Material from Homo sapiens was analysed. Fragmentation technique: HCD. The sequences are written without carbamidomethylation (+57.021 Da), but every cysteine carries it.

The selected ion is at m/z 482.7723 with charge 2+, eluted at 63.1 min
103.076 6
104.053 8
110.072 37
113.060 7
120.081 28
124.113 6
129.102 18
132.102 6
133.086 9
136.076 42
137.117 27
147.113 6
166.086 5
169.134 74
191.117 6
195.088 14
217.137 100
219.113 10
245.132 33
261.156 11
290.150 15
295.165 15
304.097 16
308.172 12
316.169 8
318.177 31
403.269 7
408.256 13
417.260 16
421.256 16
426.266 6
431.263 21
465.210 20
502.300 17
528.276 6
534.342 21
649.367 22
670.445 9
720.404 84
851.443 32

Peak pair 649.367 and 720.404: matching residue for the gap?
Observed 71.037, residue mass 71.037, matched to alanine (A).

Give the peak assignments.
147.113 → y(1)
261.156 → y(2)
318.177 → y(3)
431.263 → y(4)
502.300 → y(5)
649.367 → y(6)
720.404 → y(7)
851.443 → y(8)
245.132 → b(2)
316.169 → b(3)
129.102 → y(1)-H2O
217.137 → a(2)
191.117 → int(AF-CO)
219.113 → int(AF)
290.150 → int(AFA)
104.053 → imm(M)
120.081 → imm(F)

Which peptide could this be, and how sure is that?
1. IMAFAIGNK | 99%

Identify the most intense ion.
You are looking at a(2) at m/z 217.137, which corresponds to the first 2 residues (IM), charge 1+, minus CO.

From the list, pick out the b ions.
b2 and b3.